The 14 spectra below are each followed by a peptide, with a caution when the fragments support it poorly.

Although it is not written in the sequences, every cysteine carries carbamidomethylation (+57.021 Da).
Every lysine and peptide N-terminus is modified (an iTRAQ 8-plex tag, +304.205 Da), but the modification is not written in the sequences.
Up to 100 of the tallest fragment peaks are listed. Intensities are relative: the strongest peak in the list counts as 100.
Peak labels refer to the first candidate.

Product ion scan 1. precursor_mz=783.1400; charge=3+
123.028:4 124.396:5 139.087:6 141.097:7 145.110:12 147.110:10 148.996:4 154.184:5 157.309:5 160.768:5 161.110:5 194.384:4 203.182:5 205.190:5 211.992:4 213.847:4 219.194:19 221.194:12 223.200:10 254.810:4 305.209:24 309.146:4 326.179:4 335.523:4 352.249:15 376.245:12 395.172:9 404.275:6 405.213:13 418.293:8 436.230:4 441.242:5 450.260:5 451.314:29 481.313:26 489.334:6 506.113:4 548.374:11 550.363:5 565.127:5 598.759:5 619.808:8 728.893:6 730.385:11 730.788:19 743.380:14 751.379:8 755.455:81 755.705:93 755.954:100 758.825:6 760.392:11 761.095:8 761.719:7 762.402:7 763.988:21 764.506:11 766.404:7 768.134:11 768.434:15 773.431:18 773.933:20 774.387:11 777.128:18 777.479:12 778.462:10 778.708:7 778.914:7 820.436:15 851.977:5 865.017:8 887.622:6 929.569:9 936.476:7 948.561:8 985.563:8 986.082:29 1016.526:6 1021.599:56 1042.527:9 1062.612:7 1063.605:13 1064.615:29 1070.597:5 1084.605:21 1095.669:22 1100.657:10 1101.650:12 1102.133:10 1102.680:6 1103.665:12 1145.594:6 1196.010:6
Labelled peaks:
986.082,y15++
451.314,y1
763.988,y11++
777.128,prec-NH3+++
820.436,b5
376.245,b1
730.385,b11++
865.017,y13++
778.914,b12++
887.622,y5
489.334,b2
Ranked matches:
  ALESDGQANLRPIIIK at M+1 | low, 55%
Precursor neutral mass: 2346.398 Da (M+1 peak)

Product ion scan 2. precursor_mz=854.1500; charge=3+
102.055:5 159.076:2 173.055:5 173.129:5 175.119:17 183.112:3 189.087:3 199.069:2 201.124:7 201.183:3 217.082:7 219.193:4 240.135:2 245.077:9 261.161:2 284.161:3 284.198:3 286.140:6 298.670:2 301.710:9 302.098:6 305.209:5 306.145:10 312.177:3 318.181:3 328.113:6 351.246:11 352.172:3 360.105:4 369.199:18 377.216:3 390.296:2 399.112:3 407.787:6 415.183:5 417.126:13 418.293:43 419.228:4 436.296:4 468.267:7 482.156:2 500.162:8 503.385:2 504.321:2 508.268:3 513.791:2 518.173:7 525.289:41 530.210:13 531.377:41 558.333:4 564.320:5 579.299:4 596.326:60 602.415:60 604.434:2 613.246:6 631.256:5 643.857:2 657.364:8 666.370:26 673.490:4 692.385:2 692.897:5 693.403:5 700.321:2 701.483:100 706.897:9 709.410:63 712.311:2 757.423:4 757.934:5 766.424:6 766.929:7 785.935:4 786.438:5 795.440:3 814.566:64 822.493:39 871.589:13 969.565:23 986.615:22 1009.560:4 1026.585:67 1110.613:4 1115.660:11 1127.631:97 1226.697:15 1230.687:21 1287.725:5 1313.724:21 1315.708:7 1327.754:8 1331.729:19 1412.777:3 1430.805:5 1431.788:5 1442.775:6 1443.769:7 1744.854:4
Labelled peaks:
701.483,b4
1127.631,y11
1026.585,y10
814.566,b5
709.410,y7
596.326,y6
602.415,b3
418.293,b1
525.289,y5
531.377,b2
822.493,y8
969.565,y9
986.615,b7
1230.687,b9
1313.724,b10-H2O
1331.729,b10
369.199,y3
175.119,y1
1226.697,y12
417.126,int. GDED
871.589,b6
1115.660,b8
306.145,int. TGF
245.077,int. DE
1327.754,y13
217.082,int. DT
201.124,int. TV
1443.769,y14 iso1
468.267,y4
1442.775,y14
286.140,int. IGD
302.098,int. GDE
173.129,int. TV-CO
415.183,int. IGDE
102.055,Imm-E
564.320,y11++
173.055,int. GD
1430.805,b11
673.490,a4
1110.613,y11-NH3
419.228,int. TGFL
579.299,y6-NH3
360.105,int. DED
1009.560,y10-NH3
318.181,int. GFL
183.112,int. TV-H2O
312.177,y2
1412.777,b11-H2O
284.198,int. IAV
508.268,y5-NH3
189.087,int. DT-CO
352.172,y3-NH3
503.385,a2
298.670,y6++
199.069,int. DT-H2O
692.385,y7-NH3
261.161,int. FL
159.076,int. TG
513.791,y10++
390.296,a1
Ranked matches:
  LIAVIGDEDTVTGFLLAGVGHR at M+3 | very high, 99%
Modified residues: only the fixed ones; Formula: C108[13C]7H189N30[15N]O34; Theoretical neutral mass: 2556.4218 Da; Share of listed intensity explained: 82%; Species: Phaeodactylum tricornutum; Precursor neutral mass: 2559.428 Da (M+3 peak)

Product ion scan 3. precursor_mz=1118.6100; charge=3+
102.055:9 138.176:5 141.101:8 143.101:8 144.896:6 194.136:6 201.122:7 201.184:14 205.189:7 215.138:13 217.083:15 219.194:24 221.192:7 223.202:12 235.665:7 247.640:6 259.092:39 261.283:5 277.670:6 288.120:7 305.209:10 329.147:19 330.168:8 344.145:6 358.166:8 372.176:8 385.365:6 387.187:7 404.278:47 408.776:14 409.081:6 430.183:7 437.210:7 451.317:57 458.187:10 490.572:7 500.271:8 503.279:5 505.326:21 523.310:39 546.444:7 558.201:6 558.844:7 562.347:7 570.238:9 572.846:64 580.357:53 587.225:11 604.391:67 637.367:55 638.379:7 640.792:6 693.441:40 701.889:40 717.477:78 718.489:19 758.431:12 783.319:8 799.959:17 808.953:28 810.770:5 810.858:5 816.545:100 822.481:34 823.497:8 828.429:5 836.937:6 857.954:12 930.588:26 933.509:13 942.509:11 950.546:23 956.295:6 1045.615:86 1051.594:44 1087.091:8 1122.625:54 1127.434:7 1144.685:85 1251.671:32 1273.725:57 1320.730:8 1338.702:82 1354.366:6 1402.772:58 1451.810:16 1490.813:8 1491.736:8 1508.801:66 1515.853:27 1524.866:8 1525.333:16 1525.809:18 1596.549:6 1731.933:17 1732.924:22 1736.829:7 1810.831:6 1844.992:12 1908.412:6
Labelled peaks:
816.545,b5
1045.615,b7
1144.685,b8
1338.702,y9
717.477,b4
604.391,b3
1508.801,y11
1402.772,b10
1273.725,b9
451.317,y1
1122.625,y7
580.357,y2
404.278,b1
1051.594,y6
693.441,y3
259.092,int. EE
822.481,y4
1251.671,y8
1515.853,b11
930.588,b6
950.546,y5
1732.924,b13 iso1
505.326,b2
329.147,int. VND
1731.933,b13
217.083,int. TD
933.509,y5-NH3
215.138,int. LT
1844.992,b14
458.187,int. NDVE
305.209,intact tag
102.055,Imm-E
372.176,int. EEL
1490.813,y11-H2O
288.120,int. SEA
562.347,y2-H2O
201.122,int. TV
387.187,int. TDIG
344.145,int. DVE
Ranked matches:
  VTVLVNDVEELTDIGLSEATQELEK at M+1 | very high, 99%
Modified residues: only the fixed ones; Formula: C132[13C]14H246N34[15N]2O52; Theoretical neutral mass: 3351.8122 Da; Share of listed intensity explained: 66%; Species: Phaeodactylum tricornutum; Precursor neutral mass: 3352.808 Da (M+1 peak)

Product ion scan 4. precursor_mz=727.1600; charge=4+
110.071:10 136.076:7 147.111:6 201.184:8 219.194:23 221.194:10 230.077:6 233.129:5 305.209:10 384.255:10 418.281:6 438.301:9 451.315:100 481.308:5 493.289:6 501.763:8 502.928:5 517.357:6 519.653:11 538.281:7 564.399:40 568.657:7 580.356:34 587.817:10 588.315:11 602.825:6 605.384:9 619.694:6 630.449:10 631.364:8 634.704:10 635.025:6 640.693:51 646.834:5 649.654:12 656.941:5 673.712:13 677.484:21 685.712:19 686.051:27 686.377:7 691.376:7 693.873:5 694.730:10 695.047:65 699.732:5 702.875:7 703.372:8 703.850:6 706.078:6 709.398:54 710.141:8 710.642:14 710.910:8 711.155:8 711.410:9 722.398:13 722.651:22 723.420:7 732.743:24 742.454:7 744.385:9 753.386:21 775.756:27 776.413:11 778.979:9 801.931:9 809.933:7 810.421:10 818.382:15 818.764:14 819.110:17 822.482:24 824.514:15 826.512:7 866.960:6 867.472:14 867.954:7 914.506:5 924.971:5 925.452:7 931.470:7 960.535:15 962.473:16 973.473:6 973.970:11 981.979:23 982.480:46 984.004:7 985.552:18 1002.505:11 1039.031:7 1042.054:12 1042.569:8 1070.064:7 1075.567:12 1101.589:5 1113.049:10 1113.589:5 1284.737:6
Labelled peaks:
451.315,y1
695.047,b12+++
709.398,y3
640.693,b11+++
580.356,y2
775.756,b14+++
822.482,y4
732.743,b13+++
722.651,prec-NH3++++
985.552,y5
960.535,b11++
818.764,b15+++
722.398,prec-H2O++++
1042.054,b12++
519.653,b8+++
305.209,intact tag
110.071,Imm-H
384.255,b4++
630.449,b3
711.410,prec-CH4SO++++ iso2
438.301,b6+++
778.979,b8++
710.910,prec-CH4SO++++
711.155,prec-CH4SO++++ iso1
691.376,y3-H2O
568.657,b9+++
136.076,Imm-Y
517.357,b2
481.308,b7+++
656.941,b6++
Ranked matches:
  IVLHLKEDM[+15.9949]SEYLEEK at M+1 | very high, 99%
Modified residues: oxidation on M9; Formula: C109[13C]21H214N29[15N]3O39S; Theoretical neutral mass: 2903.6082 Da; Share of listed intensity explained: 45%; Species: Phaeodactylum tricornutum; Precursor neutral mass: 2904.611 Da (M+1 peak)

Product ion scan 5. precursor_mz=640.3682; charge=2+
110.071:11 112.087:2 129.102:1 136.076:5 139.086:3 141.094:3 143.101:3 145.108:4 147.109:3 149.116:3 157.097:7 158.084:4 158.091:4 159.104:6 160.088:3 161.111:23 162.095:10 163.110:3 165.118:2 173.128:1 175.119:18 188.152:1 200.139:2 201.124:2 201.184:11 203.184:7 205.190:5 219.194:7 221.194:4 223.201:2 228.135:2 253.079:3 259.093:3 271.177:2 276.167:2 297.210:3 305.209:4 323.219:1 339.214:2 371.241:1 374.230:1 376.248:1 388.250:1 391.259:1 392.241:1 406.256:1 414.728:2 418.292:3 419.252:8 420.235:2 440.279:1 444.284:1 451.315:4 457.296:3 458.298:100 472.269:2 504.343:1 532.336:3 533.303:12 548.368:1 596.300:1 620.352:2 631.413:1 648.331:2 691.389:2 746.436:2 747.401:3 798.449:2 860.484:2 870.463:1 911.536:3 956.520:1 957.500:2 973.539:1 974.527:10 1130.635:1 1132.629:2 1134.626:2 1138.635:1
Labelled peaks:
175.119,y1
533.303,y5
419.252,b1
158.091,y1-NH3
747.401,y7
532.336,b2
112.087,Imm-R-NH3
648.331,y6
271.177,y2-NH3
746.436,b4
860.484,y8
504.343,a2
631.413,b3
391.259,a1
Ranked matches:
  NIVDASSLR at M+1 | very high, 99%
Modified residues: only the fixed ones; Formula: C47[13C]7H95N16[15N]O18; Theoretical neutral mass: 1277.7246 Da; Share of listed intensity explained: 17%; Species: Phaeodactylum tricornutum; Precursor neutral mass: 1278.722 Da (M+1 peak)

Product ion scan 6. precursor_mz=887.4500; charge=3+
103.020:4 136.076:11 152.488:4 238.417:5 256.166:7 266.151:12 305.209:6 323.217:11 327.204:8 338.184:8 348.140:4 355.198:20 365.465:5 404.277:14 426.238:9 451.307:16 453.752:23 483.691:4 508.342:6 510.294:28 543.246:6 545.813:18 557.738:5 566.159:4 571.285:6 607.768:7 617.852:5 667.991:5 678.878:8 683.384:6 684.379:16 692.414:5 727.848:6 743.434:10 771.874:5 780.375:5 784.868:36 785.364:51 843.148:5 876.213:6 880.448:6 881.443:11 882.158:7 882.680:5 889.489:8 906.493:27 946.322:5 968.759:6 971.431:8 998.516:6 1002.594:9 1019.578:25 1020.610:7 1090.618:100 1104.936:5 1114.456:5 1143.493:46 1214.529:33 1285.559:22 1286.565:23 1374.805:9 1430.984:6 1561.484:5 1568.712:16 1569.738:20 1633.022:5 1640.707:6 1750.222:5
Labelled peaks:
1090.618,b8
785.364,y14++ iso1
1143.493,y9
784.868,y14++
1214.529,y10
906.493,b6
1019.578,b7
1286.565,y11 iso1
1285.559,y11
355.198,int. APSV
1568.712,y14
404.277,b1
136.076,Imm-Y
743.434,b5
971.431,y7
338.184,y2
607.768,y10++
305.209,intact tag
Ranked matches:
  VGPGQYLAPSVAAN[+0.9840]GDFELEYR at M+2 | high, 90%
Modified residues: deamidation on N14; Formula: C113[13C]7H180N29[15N]O38; Theoretical neutral mass: 2657.3280 Da; Share of listed intensity explained: 54%; Species: Phaeodactylum tricornutum; Precursor neutral mass: 2659.328 Da (M+2 peak)

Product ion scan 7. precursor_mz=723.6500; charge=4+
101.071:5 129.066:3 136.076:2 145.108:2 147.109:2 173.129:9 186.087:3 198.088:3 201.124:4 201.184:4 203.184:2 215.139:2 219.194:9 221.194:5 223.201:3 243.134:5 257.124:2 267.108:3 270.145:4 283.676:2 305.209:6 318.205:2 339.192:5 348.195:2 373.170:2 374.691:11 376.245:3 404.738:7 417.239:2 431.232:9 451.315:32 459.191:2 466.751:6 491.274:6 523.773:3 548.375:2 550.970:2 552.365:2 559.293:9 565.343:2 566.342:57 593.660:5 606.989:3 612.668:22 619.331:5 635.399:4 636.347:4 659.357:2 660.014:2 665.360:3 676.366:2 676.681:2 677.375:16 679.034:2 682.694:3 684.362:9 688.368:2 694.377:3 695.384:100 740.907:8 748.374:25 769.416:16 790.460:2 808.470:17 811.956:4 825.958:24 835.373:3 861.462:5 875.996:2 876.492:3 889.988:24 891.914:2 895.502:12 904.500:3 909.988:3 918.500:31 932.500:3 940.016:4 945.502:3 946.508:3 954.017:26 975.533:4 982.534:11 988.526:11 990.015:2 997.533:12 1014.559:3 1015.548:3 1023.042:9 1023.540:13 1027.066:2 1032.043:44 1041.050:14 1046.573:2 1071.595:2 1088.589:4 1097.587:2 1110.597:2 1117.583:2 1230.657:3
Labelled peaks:
695.384,y3
566.342,y2
1032.043,b18-H2O++
451.315,y1
918.500,b15++
954.017,b16++
748.374,b4
889.988,b14++
825.958,b13++
808.470,y4
769.416,b12++
677.375,y3-H2O
1041.050,b18++
895.502,y5
997.533,b17++
982.534,y6
988.526,b17-H2O++
173.129,int. SI-CO
684.362,b10++
740.907,b11++
404.738,y4++
491.274,b2
619.331,b3
861.462,b5
243.134,int. EI
101.071,Imm-Q
339.192,y3-H2O++
1088.589,b19-H2O++
201.124,int. SI
932.500,b6
1230.657,b9
904.500,a6
909.988,b15-NH3++
376.245,b1
945.502,b16-NH3++
186.087,int. AN
1014.559,y17++
129.066,int. GA
790.460,y4-H2O
348.195,y3++
1117.583,b8
1110.597,y8
257.124,int. ANA
1097.587,b19++
215.139,int. EI-CO
283.676,y2++
676.366,y10++
Ranked matches:
  ADQEIANALHLGLQGASSIEDK at M+3 | very high, 99%
Modified residues: only the fixed ones; Formula: C110[13C]14H206N34[15N]2O42; Theoretical neutral mass: 2887.5501 Da; Share of listed intensity explained: 74%; Species: Phaeodactylum tricornutum; Precursor neutral mass: 2890.571 Da (M+3 peak)

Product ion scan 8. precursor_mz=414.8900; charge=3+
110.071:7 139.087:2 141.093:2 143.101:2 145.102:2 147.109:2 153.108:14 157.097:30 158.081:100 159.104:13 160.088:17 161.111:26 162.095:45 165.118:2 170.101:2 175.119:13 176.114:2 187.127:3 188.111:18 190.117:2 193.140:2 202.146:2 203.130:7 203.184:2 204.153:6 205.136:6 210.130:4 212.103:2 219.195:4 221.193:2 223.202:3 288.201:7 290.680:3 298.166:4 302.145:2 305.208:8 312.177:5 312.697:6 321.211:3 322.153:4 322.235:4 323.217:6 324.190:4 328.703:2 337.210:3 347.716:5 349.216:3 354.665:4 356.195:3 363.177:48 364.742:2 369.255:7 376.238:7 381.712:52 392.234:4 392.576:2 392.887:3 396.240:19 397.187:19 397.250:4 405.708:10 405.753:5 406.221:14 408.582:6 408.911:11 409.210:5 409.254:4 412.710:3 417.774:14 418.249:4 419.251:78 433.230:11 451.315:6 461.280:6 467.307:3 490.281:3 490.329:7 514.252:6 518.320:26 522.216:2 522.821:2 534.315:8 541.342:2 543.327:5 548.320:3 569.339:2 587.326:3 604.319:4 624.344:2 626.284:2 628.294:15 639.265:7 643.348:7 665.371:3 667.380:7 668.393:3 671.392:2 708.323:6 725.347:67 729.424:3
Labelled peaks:
419.251,b1
725.347,y5
363.177,y5++
518.320,b2
628.294,y4
175.119,y1
110.071,Imm-H
490.329,a2
514.252,y3
708.323,y5-NH3
312.177,y2
354.665,y5-NH3++
412.710,y6++
729.424,b4
Ranked matches:
  NVPNW[+15.9949]HR | moderate, 75%
Precursor neutral mass: 1241.648 Da

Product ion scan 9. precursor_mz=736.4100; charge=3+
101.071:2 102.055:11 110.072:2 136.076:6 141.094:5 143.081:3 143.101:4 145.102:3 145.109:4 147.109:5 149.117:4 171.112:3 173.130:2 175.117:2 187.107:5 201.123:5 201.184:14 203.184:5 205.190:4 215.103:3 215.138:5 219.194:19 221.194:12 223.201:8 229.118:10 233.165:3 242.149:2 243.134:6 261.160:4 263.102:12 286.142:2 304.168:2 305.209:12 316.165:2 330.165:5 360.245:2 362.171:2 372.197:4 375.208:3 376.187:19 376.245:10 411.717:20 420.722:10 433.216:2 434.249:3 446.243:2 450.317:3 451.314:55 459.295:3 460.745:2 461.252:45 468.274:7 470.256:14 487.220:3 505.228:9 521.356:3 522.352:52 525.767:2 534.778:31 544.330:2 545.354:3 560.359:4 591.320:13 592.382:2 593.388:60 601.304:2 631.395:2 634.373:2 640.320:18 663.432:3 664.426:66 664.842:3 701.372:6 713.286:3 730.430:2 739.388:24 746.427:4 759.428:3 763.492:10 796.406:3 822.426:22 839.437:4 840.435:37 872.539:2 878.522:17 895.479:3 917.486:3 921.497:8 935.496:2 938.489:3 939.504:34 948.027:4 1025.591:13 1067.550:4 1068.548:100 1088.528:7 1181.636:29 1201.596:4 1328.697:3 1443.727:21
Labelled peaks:
1068.548,b7
664.426,y4
593.388,y3
451.314,y1
522.352,y2
840.435,b5
939.504,b6
1181.636,b8
739.388,b4
822.426,b5-H2O
1443.727,b10
376.187,int. LFD
640.320,b3
878.522,y6
1025.591,y7
263.102,int. FD
305.209,intact tag
102.055,Imm-E
229.118,int. VE
763.492,y5
505.228,int. ELFD
921.497,b6-H2O
468.274,b1
243.134,int. EL
136.076,Imm-Y
215.138,int. EL-CO
187.107,int. DV-CO
330.165,int. TVE
201.123,int. VT
261.160,int. LF
215.103,int. DV
171.112,int. VA
233.165,int. LF-CO
143.081,int. AA
1328.697,b9
242.149,int. VAA
362.171,int. FDV
Ranked matches:
  YGDVTVELFDVAAAK at M+1 | very high, 99%
Modified residues: only the fixed ones; Formula: C87[13C]14H160N22[15N]2O30; Theoretical neutral mass: 2205.2143 Da; Share of listed intensity explained: 66%; Species: Phaeodactylum tricornutum; Precursor neutral mass: 2206.208 Da (M+1 peak)

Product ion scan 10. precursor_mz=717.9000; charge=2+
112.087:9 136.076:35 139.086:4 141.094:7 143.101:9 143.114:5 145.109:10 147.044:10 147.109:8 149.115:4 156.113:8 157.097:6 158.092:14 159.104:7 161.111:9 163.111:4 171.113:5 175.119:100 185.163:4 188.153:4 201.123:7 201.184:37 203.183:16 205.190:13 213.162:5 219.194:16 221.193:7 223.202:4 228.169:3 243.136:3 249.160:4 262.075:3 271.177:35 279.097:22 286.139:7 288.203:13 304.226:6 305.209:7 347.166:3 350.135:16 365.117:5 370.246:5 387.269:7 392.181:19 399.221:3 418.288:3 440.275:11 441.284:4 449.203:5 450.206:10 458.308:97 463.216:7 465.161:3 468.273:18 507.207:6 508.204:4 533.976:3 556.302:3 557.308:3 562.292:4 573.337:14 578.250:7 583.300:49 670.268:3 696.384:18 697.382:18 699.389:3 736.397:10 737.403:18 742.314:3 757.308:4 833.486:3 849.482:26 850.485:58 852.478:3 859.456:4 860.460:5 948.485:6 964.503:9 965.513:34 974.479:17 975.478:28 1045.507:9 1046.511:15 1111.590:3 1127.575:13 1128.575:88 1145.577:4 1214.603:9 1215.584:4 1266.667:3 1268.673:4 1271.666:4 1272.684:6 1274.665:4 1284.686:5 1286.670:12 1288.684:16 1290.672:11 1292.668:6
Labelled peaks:
175.119,y1
458.308,y4
850.485,y7 iso1
583.300,b2
136.076,Imm-Y
271.177,y2-NH3
965.513,y8 iso1
975.478,b5 iso1
849.482,y7
392.181,int. DIY
468.273,b1
697.382,b3 iso1
737.403,y6 iso1
696.384,b3
974.479,b5
350.135,int. YDA
1046.511,b6 iso1
158.092,y1-NH3
573.337,y5
288.203,y2
440.275,a1
736.397,y6
964.503,y8
1045.507,b6
112.087,Imm-R-NH3
387.269,y3
286.139,int. DAV
463.216,int. IYDA
507.207,int. DIYD
860.460,b4 iso1
370.246,y3-NH3
449.203,int. YDAV
859.456,b4
441.284,y4-NH3
557.308,y5-NH3 iso1
556.302,y5-NH3
399.221,int. DAVL
Ranked matches:
  YDIYDAVLR at M+3 | very high, 99%
Modified residues: only the fixed ones; Formula: C59[13C]7H102N15[15N]O19; Theoretical neutral mass: 1430.7712 Da; Share of listed intensity explained: 59%; Species: Phaeodactylum tricornutum; Precursor neutral mass: 1433.785 Da (M+3 peak)

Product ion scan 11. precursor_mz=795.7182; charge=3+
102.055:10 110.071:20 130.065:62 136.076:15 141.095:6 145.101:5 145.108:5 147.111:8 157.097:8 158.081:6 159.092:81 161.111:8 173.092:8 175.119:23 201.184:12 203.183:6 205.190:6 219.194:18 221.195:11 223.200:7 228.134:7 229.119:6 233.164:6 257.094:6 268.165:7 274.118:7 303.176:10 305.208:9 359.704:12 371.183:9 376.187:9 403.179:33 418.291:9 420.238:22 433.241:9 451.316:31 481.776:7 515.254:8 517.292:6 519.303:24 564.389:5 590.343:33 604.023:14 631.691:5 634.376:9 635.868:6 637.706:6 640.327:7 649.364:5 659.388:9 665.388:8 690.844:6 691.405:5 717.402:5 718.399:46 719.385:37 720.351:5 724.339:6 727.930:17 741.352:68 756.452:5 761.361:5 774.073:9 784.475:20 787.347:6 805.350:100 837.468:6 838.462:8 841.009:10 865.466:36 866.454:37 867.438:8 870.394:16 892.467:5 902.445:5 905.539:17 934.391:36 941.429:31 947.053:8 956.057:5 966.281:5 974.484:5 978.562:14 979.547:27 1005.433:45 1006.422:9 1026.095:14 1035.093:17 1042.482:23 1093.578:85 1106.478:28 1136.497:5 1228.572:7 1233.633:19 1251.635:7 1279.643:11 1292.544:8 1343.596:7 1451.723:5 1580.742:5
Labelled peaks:
805.350,y6
1093.578,b7
159.092,Imm-W
741.352,y6-CH4SO
718.399,b4
1005.433,y8
865.466,b5
934.391,y7
590.343,b3
403.179,y6++
941.429,y8-CH4SO
1106.478,y9
519.303,b2
1042.482,y9-CH4SO
175.119,y1
420.238,b1
870.394,y7-CH4SO
978.562,b6
1279.643,b8
102.055,Imm-E
303.176,y2
376.187,int. FLN[+0.9840]
515.254,y4-CH4SO
1292.544,y10
173.092,int. TA
229.119,int. LN[+0.9840]
787.347,y6-H2O
1451.723,b10
Ranked matches:
  DVAQFLN[+0.9840]WTAEPEM[+15.9949]EQR | high, 90%
Modified residues: deamidation on N7 and oxidation on M14; Formula: C97[13C]7H157N26[15N]O35S; Theoretical neutral mass: 2384.1261 Da; Share of listed intensity explained: 52%; Species: Phaeodactylum tricornutum; Precursor neutral mass: 2384.133 Da

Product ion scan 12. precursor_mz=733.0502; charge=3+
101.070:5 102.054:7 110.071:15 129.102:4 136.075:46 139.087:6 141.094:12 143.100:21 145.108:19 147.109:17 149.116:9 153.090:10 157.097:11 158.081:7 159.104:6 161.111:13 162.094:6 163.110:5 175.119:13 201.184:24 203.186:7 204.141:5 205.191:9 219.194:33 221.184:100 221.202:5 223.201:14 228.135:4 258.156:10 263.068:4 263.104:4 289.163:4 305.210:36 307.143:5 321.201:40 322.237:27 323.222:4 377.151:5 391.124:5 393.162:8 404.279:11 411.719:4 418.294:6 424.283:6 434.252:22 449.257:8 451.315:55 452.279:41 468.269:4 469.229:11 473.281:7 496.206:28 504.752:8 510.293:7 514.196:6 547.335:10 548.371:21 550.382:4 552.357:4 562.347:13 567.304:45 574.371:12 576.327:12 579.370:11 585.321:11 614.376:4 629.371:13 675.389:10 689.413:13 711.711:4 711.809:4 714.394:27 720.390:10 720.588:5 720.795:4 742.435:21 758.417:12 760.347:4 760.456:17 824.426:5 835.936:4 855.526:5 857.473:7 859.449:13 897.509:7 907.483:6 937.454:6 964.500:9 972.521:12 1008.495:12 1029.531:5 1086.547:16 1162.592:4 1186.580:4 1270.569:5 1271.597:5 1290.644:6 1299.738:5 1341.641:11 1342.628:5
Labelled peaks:
451.315,y1
136.075,Imm-Y
305.210,intact tag
434.252,b1
742.435,y3
562.347,y2-NH3
1008.495,b6
579.370,y2
1341.641,b9
547.335,b2
675.389,b3
102.054,Imm-E
937.454,b5
101.070,Imm-Q
855.526,y4
1270.569,b8
Ranked matches:
  EIQM[+15.9949]DAFDALYQK at M+1 | very high, 99%
Modified residues: oxidation on M4; Formula: C84[13C]14H154N22[15N]2O30S; Theoretical neutral mass: 2195.1394 Da; Share of listed intensity explained: 22%; Precursor neutral mass: 2196.129 Da (M+1 peak)

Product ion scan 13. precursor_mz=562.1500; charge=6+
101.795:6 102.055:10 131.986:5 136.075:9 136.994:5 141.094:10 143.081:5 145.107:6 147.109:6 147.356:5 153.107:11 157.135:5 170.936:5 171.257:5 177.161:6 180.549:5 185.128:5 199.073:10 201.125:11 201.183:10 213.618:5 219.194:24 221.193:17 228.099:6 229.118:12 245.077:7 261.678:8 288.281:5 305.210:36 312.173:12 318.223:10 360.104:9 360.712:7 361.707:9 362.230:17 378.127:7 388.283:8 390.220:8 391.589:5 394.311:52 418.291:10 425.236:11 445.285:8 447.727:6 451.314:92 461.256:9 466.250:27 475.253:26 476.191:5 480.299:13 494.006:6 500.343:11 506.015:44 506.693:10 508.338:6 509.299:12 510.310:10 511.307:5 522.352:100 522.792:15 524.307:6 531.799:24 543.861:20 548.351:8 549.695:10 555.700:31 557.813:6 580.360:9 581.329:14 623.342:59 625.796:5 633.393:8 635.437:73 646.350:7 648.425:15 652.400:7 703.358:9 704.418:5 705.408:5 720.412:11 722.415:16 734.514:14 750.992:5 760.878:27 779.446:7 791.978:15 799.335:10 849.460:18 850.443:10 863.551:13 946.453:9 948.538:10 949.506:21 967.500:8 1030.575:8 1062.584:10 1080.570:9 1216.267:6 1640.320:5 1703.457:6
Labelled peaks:
522.352,y2
451.314,y1
635.437,y3
623.342,b3
305.210,intact tag
949.506,b7-H2O
362.230,b1
722.415,b4
791.978,y9++
648.425,y6++
734.514,y4
863.551,y5
509.299,b2
720.412,int. DTAK
1062.584,b8-H2O
102.055,Imm-E
318.223,y3++
360.104,int. EDD
967.500,b7
261.678,y2++
779.446,b5
378.127,int. DDF
Ranked matches:
  GFNVGTSLVEDDFVDTAKEVLAK at M+1 | very high, 99%
Modified residues: only the fixed ones; Formula: C130[13C]21H244N35[15N]3O47; Theoretical neutral mass: 3365.8487 Da; Share of listed intensity explained: 40%; Species: Phaeodactylum tricornutum; Precursor neutral mass: 3366.856 Da (M+1 peak)

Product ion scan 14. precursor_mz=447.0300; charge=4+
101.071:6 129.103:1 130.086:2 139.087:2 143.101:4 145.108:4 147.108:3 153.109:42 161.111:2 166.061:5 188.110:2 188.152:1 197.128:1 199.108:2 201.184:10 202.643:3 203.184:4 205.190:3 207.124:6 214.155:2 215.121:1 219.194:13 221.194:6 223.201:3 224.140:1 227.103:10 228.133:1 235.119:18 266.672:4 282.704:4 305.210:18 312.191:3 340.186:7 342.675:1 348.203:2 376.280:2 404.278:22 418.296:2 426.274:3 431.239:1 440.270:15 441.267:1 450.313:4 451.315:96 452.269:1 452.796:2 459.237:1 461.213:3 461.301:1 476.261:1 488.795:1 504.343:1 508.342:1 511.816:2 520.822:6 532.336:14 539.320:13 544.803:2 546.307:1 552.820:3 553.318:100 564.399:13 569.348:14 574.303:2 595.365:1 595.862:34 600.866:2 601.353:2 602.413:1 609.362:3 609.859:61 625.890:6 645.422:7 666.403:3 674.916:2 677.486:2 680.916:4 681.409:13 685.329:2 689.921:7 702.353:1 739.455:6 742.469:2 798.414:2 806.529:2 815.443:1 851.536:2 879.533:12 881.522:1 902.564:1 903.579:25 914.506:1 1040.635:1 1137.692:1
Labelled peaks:
553.318,b7++
451.315,y1
609.859,b8++
903.579,y5
404.278,b1
235.119,int. PH
305.210,intact tag
440.270,b5++
532.336,b2
569.348,y7++
564.399,y2
681.409,y9-NH3++
879.533,b5
227.103,int. PE
645.422,b3
689.921,y9++
340.186,int. PEI
520.822,y6++
101.071,Imm-Q
625.890,y8++
207.124,int. PH-CO
282.704,y2++
680.916,y9-H2O++
666.403,b9++
461.213,int. PHPE
511.816,y6-H2O++
348.203,int. LPH
677.486,y3
544.803,b7-NH3++
806.529,y4
601.353,b8-NH3++
199.108,int. PE-CO
742.469,b4
376.280,a1
851.536,a5
1137.692,y7
488.795,b6++
504.343,a2
476.261,int. QLPH
1040.635,y6
Ranked matches:
  VQLPHPEIIK at M+3 | very high, 99%
Modified residues: only the fixed ones; Formula: C69[13C]14H140N20[15N]2O20; Theoretical neutral mass: 1781.1025 Da; Share of listed intensity explained: 70%; Precursor neutral mass: 1784.091 Da (M+3 peak)

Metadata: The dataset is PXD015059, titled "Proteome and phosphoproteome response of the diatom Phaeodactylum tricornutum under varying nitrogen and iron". The biological source of the sample is Phaeodactylum tricornutum. Digestion enzyme: trypsin. Instrument | LTQ Orbitrap Velos.